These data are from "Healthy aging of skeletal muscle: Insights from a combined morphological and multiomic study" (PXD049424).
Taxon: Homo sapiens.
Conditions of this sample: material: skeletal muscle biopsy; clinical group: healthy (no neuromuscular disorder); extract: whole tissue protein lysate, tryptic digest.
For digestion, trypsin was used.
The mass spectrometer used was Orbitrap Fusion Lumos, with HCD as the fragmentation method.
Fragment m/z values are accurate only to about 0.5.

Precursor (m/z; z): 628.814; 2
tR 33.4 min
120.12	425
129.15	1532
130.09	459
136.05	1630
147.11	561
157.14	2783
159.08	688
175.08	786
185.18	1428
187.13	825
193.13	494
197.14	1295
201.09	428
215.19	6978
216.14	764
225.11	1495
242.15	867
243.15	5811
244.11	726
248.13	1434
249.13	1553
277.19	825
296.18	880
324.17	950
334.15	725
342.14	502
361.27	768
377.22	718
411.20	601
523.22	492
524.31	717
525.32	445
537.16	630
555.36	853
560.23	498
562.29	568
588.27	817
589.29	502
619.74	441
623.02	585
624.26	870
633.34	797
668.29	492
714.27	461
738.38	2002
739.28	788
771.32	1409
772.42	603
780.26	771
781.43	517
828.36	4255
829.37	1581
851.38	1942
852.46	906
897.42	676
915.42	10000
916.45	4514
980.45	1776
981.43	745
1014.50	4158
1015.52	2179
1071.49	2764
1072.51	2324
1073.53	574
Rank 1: ELVSGGSCYITK
Confidence: 99%
Molecular formula: C54H89N13O19S; Calculated mass: 1255.6118 Da; Share of listed intensity explained: 58%; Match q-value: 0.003; Protein match: Titin (TTN, Q8WZ42); Residues the ladder does not order: E1-L2, S7-C8
Identified fragments:
y1-H2O	129.15
immonium Y	136.05
y1	147.11
a2	215.19
b2-H2O	225.11
b2	243.15
y2	248.13
b3-H2O	324.17
b3	342.14
y3	361.27
b4-H2O	411.20
y4	524.31
y11-H2O(2+)	555.36
y6	714.27
y7	771.32
y7 isotope	772.42
y8	828.36
y8 isotope	829.37
y9-H2O	897.42
y9	915.42
y9 isotope	916.45
y10	1014.50
y10 isotope	1015.52